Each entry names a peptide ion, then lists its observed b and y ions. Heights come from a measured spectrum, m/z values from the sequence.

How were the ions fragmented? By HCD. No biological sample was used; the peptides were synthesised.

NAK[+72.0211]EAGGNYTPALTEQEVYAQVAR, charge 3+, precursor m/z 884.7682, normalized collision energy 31
175.119|100[y1] 186.087|33[b2] 246.156|25[y2]
258.127|22[b4^2] 345.224|14[y3] 354.195|10[y6^2]
386.203|66[b3] 468.251|8[y8^2] 473.283|29[y4]
489.220|23[b9^2] 515.246|59[b4] 539.744|13[b10^2]
544.320|72[y5] 586.283|44[b5] 588.270|8[b11^2]
643.305|41[b6] 647.325|45[y11^2] 700.326|18[b7]
707.383|89[y6] 739.386|12[y13^2] 806.452|92[y7]
814.369|18[b8] 838.436|25[y15^2] 935.495|48[y8]
977.432|7[b9] 1005.500|7[y18^2] 1063.553|54[y9]
1078.480|12[b10] 1192.596|22[y10] 1239.593|6[b23^2]
1246.570|28[b12] 1293.643|28[y11] 1406.727|4[y12]
1477.765|8[y13] 1574.817|13[y14]

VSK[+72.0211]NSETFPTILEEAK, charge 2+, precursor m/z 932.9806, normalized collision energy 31
147.113|32[y1] 187.108|11[b2] 218.150|36[y2]
347.193|53[y3] 387.224|21[b3] 476.235|44[y4]
483.232|1[b8^2] 501.267|21[b4] 524.290|6[y9^2]
588.299|18[b5] 589.319|82[y5] 639.335|1[y11^2]
695.367|1[b12^2] 702.403|23[y6] 717.341|3[b6]
803.451|16[y7] 818.389|8[b7] 824.409|6[b14^2]
900.504|100[y8] 965.457|3[b8] 1047.572|28[y9]
1148.620|39[y10] 1163.558|5[b10] 1277.662|3[y11]
1364.694|4[y12]

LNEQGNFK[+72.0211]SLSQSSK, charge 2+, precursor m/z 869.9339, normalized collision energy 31
147.113|26[y1] 228.134|86[b2] 234.145|31[y2]
321.177|52[y3] 357.177|33[b3] 449.235|23[y4]
468.753|2[y8^2] 485.235|13[b4] 502.246|5[b8^2]
536.267|83[y5] 542.257|6[b5] 599.309|2[y10^2]
627.820|2[y11^2] 645.820|1[b11^2] 649.352|28[y6]
656.300|3[b6] 691.849|5[y12^2] 736.384|100[y7]
753.365|1[b13^2] 756.370|2[y13^2] 813.392|3[y14^2]
936.500|56[y8] 1003.484|5[b8] 1083.568|33[y9]
1090.516|2[b9] 1197.611|16[y10] 1203.600|1[b10]
1254.632|62[y11] 1382.691|14[y12] 1418.691|1[b12]
1505.723|1[b13] 1511.734|7[y13]

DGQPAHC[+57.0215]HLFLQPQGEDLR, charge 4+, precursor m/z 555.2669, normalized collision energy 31
173.056|8[b2] 175.119|55[y1] 288.203|100[y2]
301.114|16[b3] 398.167|1[b4] 403.230|15[y3]
407.706|20[y7^2] 426.201|1[b11^3] 452.180|20[b8^2]
469.204|1[b5] 508.722|34[b9^2] 528.278|2[y9^2]
532.273|19[y4] 582.256|70[b10^2] 589.294|74[y5]
606.263|3[b6] 638.798|42[b11^2] 702.828|29[b12^2]
717.353|11[y6] 814.405|27[y7] 903.353|11[b8]
908.415|4[b16^2] 1016.437|7[b9] 1163.505|5[b10]
1276.589|1[b11]

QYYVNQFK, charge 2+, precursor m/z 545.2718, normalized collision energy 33
147.113|100[y1] 292.129|13[b2] 294.181|35[y2]
422.240|14[y3] 455.193|9[b3] 481.243|9[y7^2]
536.283|97[y4] 635.351|41[y5] 798.414|70[y6]
961.478|9[y7]

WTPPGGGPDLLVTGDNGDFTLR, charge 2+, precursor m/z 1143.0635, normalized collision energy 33
175.119|6[y1] 288.134|2[b2] 288.203|1[y2]
389.251|2[y3] 482.240|1[b4] 536.319|16[y4]
651.346|1[y5] 653.304|1[b7] 708.367|3[y6]
816.915|1[y15^2] 822.410|17[y7] 845.426|1[y16^2]
902.447|1[y18^2] 937.437|2[y8] 950.974|16[y19^2]
978.468|1[b10] 994.459|9[y9] 999.500|100[y20^2]
1095.506|23[y10] 1194.575|18[y11] 1307.659|14[y12]
1420.743|14[y13] 1535.770|1[y14] 1632.823|5[y15]
1689.844|2[y16] 1746.866|2[y17] 1803.887|4[y18]
1900.940|5[y19] 1997.993|1[y20]

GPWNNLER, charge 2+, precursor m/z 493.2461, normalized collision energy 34
155.081|56[b2] 175.119|46[y1] 304.162|8[y2]
341.161|4[b3] 417.246|14[y3] 464.735|16[y7^2]
531.289|29[y4] 645.331|98[y5] 831.411|100[y6]